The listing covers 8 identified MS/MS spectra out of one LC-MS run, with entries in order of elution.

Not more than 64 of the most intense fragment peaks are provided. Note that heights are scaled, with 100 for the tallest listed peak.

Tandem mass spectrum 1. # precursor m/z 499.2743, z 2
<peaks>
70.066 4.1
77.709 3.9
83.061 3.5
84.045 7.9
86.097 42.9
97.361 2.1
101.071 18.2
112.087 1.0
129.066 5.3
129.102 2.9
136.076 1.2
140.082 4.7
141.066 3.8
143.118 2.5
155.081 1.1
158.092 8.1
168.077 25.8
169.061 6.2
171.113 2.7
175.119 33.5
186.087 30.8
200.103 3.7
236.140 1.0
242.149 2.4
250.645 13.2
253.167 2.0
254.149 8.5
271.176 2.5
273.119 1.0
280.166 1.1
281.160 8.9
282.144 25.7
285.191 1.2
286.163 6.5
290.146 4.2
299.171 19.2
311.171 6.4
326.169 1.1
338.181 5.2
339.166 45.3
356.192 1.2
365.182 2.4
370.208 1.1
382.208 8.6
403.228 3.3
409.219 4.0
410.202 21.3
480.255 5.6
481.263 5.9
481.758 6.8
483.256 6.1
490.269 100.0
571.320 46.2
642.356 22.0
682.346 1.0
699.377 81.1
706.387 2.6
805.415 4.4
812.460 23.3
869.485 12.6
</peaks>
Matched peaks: 175.119 (y1+ +R), 290.146 (y2+ +D), 403.228 (y3+ +I), 571.320 (y5+ +AP), 286.163 (y5++), 642.356 (y6+ +A), 699.377 (y7+ +G), 812.460 (y8+ +L), 869.485 (y9+ +G), 186.087 (b2+ +QG), 299.171 (b3+ +L), 356.192 (b4+ +G), 273.119 (y2-NH3+), 483.256 (y4-NH3+), 682.346 (y7-NH3+), 168.077 (b2-H2O+), 169.061 (b2-NH3+), 281.160 (b3-H2O+), 282.144 (b3-NH3+), 338.181 (b4-H2O+), 339.166 (b4-NH3+), 409.219 (b5-H2O+), 410.202 (b5-NH3+), 480.255 (b6-H2O+), 805.415 (b9-H2O+), 101.071 (a1+), 158.092 (a2+), 271.176 (a3+), 490.269 (prec-H2O++), 129.066 (int. GA), 143.118 (int. GL-CO), 171.113 (int. GL), 200.103 (int. GAA), 242.149 (int. LGA), 326.169 (int. PID), 70.066 (imm P), 84.045 (imm Q-NH3), 86.097 (imm L/I), 112.087 (imm R-NH3)
Suggested sequence: QGLGAAPIDR (confidence 0.99)

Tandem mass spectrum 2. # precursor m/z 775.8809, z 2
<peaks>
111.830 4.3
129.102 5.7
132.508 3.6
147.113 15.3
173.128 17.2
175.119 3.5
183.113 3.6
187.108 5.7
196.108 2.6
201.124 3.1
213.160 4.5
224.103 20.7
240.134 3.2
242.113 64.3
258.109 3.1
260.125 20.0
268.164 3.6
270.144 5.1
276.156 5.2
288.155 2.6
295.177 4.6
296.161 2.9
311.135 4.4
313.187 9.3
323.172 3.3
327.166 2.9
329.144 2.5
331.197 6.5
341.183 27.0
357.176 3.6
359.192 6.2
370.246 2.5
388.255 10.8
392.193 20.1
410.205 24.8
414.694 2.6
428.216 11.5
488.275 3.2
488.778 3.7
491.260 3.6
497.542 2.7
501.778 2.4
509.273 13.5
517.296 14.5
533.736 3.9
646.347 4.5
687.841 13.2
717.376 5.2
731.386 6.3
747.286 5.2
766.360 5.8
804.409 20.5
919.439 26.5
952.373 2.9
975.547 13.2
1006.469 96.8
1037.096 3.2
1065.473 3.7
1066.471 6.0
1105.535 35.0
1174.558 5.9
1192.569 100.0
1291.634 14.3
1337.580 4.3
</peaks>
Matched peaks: 147.113 (y1+ +K), 388.255 (y3+ +QI), 517.296 (y4+ +E), 646.347 (y5+ +E), 717.376 (y6+ +A), 804.409 (y7+ +S), 919.439 (y8+ +D), 1006.469 (y9+ +S), 1105.535 (y10+ +V), 1192.569 (y11+ +S), 1291.634 (y12+ +V), 260.125 (b3+ +AST), 359.192 (b4+ +V), 129.102 (y1-H2O+), 370.246 (y3-H2O+), 1174.558 (y11-H2O+), 687.841 (y13-H2O++), 242.113 (b3-H2O+), 341.183 (b4-H2O+), 428.216 (b5-H2O+), 331.197 (a4+), 173.128 (int. TV-CO), 183.113 (int. TV-H2O), 187.108 (int. VS), 201.124 (int. TV), 258.109 (int. EQ), 270.144 (int. STV-H2O), 288.155 (int. STV)
Suggested sequence: ASTVSVSDSAEEQIK (confidence 0.99)

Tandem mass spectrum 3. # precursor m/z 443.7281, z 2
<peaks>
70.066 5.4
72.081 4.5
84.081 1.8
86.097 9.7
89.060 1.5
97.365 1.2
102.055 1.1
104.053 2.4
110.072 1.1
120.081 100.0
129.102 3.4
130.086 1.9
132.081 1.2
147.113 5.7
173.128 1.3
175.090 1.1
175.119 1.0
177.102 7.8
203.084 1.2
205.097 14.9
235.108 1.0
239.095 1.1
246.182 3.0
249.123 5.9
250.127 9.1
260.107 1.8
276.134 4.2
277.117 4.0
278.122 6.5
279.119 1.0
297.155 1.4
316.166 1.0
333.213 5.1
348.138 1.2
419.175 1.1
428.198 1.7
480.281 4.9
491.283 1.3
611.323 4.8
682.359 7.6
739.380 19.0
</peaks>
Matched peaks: 147.113 (y1+ +K), 246.182 (y2+ +V), 333.213 (y3+ +S), 480.281 (y4+ +F), 611.323 (y5+ +M), 682.359 (y6+ +A), 739.380 (y7+ +G), 205.097 (b2+ +FG), 276.134 (b3+ +A), 129.102 (y1-H2O+), 130.086 (y1-NH3+), 177.102 (a2+), 175.090 (int. AM-CO), 203.084 (int. AM), 235.108 (int. FS), 260.107 (int. GAM), 72.081 (imm V), 84.081 (imm K-NH3), 104.053 (imm M), 120.081 (imm F)
Suggested sequence: FGAMFSVK (confidence 0.99)

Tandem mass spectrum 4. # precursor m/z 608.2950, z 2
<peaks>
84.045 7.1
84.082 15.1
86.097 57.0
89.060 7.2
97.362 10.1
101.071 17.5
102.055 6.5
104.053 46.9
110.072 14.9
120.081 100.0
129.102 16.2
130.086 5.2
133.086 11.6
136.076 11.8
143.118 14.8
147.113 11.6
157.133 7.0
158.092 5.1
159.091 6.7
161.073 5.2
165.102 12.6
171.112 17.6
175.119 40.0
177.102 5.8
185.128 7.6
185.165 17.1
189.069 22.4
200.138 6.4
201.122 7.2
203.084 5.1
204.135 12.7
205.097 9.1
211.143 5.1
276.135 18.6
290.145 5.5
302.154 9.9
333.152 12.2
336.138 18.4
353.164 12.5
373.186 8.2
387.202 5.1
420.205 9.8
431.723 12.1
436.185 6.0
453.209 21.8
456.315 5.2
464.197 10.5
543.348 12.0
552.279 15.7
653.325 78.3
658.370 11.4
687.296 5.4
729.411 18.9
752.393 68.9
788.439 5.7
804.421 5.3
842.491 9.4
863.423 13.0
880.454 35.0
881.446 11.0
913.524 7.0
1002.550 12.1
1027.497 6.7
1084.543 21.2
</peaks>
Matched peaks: 175.119 (y1+ +R), 290.145 (y2+ +D), 453.209 (y3+ +Y), 552.279 (y4+ +V), 653.325 (y5+ +T), 752.393 (y6+ +V), 880.454 (y7+ +Q), 1084.543 (y9+ +GF), 189.069 (b2+ +MG), 336.138 (b3+ +F), 464.197 (b4+ +Q), 158.092 (y1-NH3+), 436.185 (y3-NH3+), 863.423 (y7-NH3+), 431.723 (y7-H2O++), 161.073 (a2+), 177.102 (int. GF-CO), 201.122 (int. VT), 205.097 (int. GF), 276.135 (int. FQ), 84.045 (imm Q-NH3), 101.071 (imm Q), 104.053 (imm M), 120.081 (imm F), 136.076 (imm Y)
Suggested sequence: MGFQVTVYDR (confidence 0.99)

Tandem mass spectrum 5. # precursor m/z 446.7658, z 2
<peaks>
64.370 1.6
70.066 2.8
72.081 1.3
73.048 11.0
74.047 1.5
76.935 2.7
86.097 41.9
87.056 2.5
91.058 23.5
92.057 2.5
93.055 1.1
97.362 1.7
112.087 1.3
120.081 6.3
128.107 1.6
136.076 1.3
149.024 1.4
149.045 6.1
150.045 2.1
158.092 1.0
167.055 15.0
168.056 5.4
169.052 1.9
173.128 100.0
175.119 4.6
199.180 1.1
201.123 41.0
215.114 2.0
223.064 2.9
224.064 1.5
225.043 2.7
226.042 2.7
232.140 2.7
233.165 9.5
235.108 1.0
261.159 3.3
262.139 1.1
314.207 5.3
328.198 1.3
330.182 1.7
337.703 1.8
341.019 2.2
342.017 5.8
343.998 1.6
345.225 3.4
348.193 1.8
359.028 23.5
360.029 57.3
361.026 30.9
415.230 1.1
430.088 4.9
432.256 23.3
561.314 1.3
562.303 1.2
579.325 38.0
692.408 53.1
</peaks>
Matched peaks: 175.119 (y1+ +R), 232.140 (y2+ +G), 345.225 (y3+ +L), 432.256 (y4+ +S), 579.325 (y5+ +F), 692.408 (y6+ +L), 201.123 (b2+ +SI), 314.207 (b3+ +L), 158.092 (y1-NH3+), 215.114 (y2-NH3+), 328.198 (y3-NH3+), 415.230 (y4-NH3+), 561.314 (y5-H2O+), 562.303 (y5-NH3+), 337.703 (y6-H2O++), 173.128 (a2+), 233.165 (int. LF-CO), 235.108 (int. FS), 261.159 (int. LF), 330.182 (int. LFS-H2O), 348.193 (int. LFS), 86.097 (imm L/I), 112.087 (imm R-NH3), 120.081 (imm F)
Suggested sequence: SILFSLGR (confidence 0.99)

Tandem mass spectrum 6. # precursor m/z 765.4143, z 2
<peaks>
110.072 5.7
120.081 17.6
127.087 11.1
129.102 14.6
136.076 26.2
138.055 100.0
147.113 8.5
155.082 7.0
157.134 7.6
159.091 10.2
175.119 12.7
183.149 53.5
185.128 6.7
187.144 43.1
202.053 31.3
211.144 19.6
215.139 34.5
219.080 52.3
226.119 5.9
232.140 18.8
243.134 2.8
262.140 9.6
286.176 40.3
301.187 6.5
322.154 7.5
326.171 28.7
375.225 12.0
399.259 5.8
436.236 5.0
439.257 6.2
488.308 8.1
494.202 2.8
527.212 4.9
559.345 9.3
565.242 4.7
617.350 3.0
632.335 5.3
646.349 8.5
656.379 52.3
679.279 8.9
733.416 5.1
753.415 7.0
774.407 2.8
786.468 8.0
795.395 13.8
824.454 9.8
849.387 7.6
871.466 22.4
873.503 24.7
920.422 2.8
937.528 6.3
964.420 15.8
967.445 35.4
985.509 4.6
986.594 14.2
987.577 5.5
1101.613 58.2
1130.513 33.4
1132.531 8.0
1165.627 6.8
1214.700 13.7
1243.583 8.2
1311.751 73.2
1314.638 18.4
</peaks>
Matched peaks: 147.113 (y1+ +K), 262.140 (y2+ +D), 375.225 (y3+ +L), 488.308 (y4+ +L), 559.345 (y5+ +A), 786.468 (y7+ +NL), 873.503 (y8+ +S), 986.594 (y9+ +L), 1101.613 (y10+ +D), 1214.700 (y11+ +I), 1311.751 (y12+ +P), 656.379 (y12++), 219.080 (b2+ +AM[Oxidation]), 129.102 (y1-H2O+), 155.082 (b2-CH4SO+), 733.416 (prec-CH4SO++), 326.171 (int. PID), 439.257 (int. PIDL)
Suggested sequence: AM[Oxidation]PIDLSNLALLDK (confidence 0.99)
Likely also present: TIALYGDYTLADGR [z=2] - 175.119 (y1+), 215.139 (b2+), 232.140 (y2+), 286.176 (b3+), 399.259 (b4+), 632.335 (y6+), 795.395 (y7+), 967.445 (y9+), 1130.513 (y10+), 1314.638 (y12+)

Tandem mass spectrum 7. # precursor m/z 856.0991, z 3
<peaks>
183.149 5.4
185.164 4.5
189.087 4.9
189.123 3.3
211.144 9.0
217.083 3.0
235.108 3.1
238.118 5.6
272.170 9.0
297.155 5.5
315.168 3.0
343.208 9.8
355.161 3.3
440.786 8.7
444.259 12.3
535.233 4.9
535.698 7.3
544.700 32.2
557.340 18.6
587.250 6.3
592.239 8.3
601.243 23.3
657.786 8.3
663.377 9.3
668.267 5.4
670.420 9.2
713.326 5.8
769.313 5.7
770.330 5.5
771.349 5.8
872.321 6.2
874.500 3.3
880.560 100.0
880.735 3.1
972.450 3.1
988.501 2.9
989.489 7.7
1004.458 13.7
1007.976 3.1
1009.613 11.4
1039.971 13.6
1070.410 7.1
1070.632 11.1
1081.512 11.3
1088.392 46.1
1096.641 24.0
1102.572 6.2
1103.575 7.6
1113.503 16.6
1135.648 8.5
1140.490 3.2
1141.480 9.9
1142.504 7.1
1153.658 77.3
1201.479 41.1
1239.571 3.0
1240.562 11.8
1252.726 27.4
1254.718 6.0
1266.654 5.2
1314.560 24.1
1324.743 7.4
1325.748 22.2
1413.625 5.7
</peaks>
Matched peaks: 272.170 (y2+ +PR), 343.208 (y3+ +A), 444.259 (y4+ +T), 557.340 (y5+ +L), 670.420 (y6+ +I), 880.560 (y8+ +PL), 440.786 (y8++), 1009.613 (y9+ +E), 1096.641 (y10+ +S), 1153.658 (y11+ +G), 1252.726 (y12+ +V), 668.267 (b7+), 769.313 (b8+ +T), 872.321 (b9+ +C), 1088.392 (b11+ +TD), 544.700 (b11++), 1201.479 (b12+ +L), 601.243 (b12++), 1314.560 (b13+ +L), 657.786 (b13++), 1413.625 (b14+ +V), 1135.648 (y11-H2O+), 535.233 (b6-H2O+), 535.698 (b11-H2O++), 592.239 (b12-H2O++), 770.330 (b16-H2O++), 183.149 (int. PL-CO), 189.087 (int. DT-CO), 211.144 (int. PL), 217.083 (int. DT)
Suggested sequence: GGHATEDTCTDLLVGSEPLILTAPR (confidence 0.90)

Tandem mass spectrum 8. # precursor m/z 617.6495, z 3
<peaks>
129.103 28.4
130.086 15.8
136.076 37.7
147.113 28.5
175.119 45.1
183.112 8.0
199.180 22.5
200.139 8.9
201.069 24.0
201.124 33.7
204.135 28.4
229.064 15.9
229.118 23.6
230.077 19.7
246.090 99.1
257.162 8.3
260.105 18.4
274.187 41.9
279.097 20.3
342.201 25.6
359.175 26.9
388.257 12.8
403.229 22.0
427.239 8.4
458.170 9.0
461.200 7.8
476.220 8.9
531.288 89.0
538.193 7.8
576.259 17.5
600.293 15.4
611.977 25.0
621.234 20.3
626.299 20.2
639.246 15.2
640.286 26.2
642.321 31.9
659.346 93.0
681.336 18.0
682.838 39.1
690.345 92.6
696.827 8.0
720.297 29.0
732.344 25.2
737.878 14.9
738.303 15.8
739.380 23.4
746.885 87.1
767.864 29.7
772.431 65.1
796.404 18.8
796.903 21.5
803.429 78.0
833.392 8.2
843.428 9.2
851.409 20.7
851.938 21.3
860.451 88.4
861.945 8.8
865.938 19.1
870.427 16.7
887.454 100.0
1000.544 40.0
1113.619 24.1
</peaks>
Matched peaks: 175.119 (y1+ +R), 274.187 (y2+ +V), 403.229 (y3+ +E), 531.288 (y4+ +Q), 659.346 (y5+ +Q), 772.431 (y6+ +L), 887.454 (y7+ +D), 1000.544 (y8+ +L), 1113.619 (y9+ +L), 279.097 (b2+ +YD), 538.193 (b4+ +MQ), 639.246 (b5+ +T), 738.303 (b6+ +V), 257.162 (y2-NH3+), 642.321 (y5-NH3+), 870.427 (y7-NH3+), 621.234 (b5-H2O+), 720.297 (b6-H2O+), 833.392 (b7-H2O+), 611.977 (prec-NH3+++), 183.112 (int. TV-H2O), 201.124 (int. TV), 229.118 (int. LD), 260.105 (int. MQ), 342.201 (int. LLD), 136.076 (imm Y)
Suggested sequence: YDMQTVLLDLQQEVR (confidence 0.99)

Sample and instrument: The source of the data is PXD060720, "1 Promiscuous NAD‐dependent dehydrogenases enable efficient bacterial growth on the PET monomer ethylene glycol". The specimen is from Paracoccus denitrificans SD1. Conditions of this sample: material: cells. Protease: trypsin. Fragmentation by HCD; spectra measured on Orbitrap Exploris 480.